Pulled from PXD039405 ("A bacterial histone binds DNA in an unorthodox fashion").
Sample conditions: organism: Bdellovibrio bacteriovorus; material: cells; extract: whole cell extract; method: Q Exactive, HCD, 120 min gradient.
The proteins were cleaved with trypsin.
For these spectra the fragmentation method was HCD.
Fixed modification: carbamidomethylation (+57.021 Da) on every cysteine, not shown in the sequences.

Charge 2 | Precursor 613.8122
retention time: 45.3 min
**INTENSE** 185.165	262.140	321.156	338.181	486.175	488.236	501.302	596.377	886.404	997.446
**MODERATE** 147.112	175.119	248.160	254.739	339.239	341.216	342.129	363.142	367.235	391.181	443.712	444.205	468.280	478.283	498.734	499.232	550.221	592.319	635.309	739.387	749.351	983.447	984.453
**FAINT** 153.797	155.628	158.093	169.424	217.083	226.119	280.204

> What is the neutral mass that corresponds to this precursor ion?
Take the m/z, subtract 1.00728, multiply what remains by 2, and you get 1225.610 Da.

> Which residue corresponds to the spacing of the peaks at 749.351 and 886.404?
With a residue mass of 137.059, histidine (H) matches the gap of 137.053.

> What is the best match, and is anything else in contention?
VIQHNFPEDK, probability 99%

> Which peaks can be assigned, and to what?
y1 147.112, a2 185.165, y2 262.140, b3 341.216, internal PED 342.129, y3 391.181, y7++ 443.712, b4 478.283, y4 488.236, y8-H2O++ 498.734, y8-NH3++ 499.232, b5 592.319, y5 635.309, b6 739.387, y6 749.351, y7 886.404, y8-NH3 997.446

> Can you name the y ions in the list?
y1, y2, y3, y4, y5, y6 and y7.

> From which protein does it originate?
R3H domain-containing protein (B9G79_00170, A0A1Z3N3Q2, Bdellovibrio bacteriovorus), residues 84 to 93.

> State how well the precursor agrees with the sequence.
Expected m/z 613.8118; deviation +0.6 ppm.